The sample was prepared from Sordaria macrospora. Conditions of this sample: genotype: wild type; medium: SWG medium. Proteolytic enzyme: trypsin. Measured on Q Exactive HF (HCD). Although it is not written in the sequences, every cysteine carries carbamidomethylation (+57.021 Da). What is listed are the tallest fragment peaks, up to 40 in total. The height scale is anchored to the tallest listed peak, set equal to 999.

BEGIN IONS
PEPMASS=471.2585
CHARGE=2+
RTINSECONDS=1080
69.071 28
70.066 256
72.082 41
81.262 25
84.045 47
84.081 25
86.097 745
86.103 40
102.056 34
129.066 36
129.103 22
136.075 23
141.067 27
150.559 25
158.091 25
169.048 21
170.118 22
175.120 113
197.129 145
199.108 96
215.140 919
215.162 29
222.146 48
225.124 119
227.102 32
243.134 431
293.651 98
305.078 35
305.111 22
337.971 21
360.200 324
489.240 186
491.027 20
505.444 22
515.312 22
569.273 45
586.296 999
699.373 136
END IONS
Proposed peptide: EIIPEGQR
Assignment confidence: 99%
Molecular formula: C40H68N12O14; Precursor error: +4.9 ppm; Matched intensity: 87%; Bond coverage: 5 of 7; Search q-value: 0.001; Measured neutral mass: 940.502 Da; Residues whose order the peaks leave open: E1-I2, G6-Q7
Assignments: 175.12 = y1 | 360.20 = y3 | 489.24 = y4 | 586.30 = y5 | 293.65 = y5 2+ | 699.37 = y6 | 243.13 = b2 | 158.09 = y1-NH3 | 569.27 = y5-NH3 | 225.12 = b2-H2O | 102.06 = a1 | 215.14 = a2 | 199.11 = internal PE-CO | 227.10 = internal PE | 70.07 = imm P | 84.05 = imm E-H2O | 86.10 = imm L/I